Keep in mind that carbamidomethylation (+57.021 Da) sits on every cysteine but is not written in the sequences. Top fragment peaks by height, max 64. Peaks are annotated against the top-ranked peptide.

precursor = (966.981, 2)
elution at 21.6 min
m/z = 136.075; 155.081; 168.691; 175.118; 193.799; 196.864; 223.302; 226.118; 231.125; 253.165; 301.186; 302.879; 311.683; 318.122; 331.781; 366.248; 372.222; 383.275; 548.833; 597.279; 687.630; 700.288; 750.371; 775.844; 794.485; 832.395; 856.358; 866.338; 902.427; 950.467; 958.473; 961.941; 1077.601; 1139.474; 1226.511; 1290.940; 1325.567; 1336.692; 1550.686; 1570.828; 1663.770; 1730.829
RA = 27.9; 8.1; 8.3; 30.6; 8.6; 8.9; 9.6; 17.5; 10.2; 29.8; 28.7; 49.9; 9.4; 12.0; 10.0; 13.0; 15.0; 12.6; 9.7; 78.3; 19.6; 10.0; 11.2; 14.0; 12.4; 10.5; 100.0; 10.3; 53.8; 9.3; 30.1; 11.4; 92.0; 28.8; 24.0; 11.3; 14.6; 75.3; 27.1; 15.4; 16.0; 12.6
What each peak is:
m/z 175.118: y1+ +R
m/z 597.279: y4+ +YVC
m/z 856.358: y7+ +SGD
m/z 1139.474: y10+ +PAD
m/z 1226.511: y11+ +S
m/z 1325.567: y12+ +V
m/z 1550.686: y14+ +PQ
m/z 775.844: y14++
m/z 1663.770: y15+ +L
m/z 832.395: y15++
m/z 383.275: b3+ +LRL
m/z 794.485: b7+
m/z 1077.601: b10+ +PAD
m/z 1336.692: b13+ +SGD
m/z 750.371: b14++ +Y
m/z 318.122: y2-NH3+
m/z 253.165: b2-NH3+
m/z 366.248: b3-NH3+
m/z 958.473: prec-NH3++
m/z 226.118: internal-PQ
m/z 136.075: imm Y
Candidate: LRLPQVSPADSGDYVCR (99%)
Elemental formula: C82H133N25O27S; Share of listed intensity explained: 67%; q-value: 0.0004; From protein: Basement membrane-specific heparan sulfate proteoglycan core protein (Hspg2, E9PZ16); Taxon: Mus musculus; Observed mass: 1931.947 Da; Order not fixed by the main ion series: L1-R2, P4-Q5, P8-D10, S11-D13, V15-C16

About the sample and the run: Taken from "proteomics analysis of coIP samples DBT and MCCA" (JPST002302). Taxonomy: Mus musculus. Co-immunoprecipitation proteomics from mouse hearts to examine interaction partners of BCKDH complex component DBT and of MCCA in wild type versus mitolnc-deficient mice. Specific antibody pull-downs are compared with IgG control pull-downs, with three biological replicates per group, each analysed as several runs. Sample details: genotype: wild type; treatment: anti-MCCA antibody pull-down. Digestion enzyme: trypsin. MS instrument: Q Exactive | fragmentation: HCD.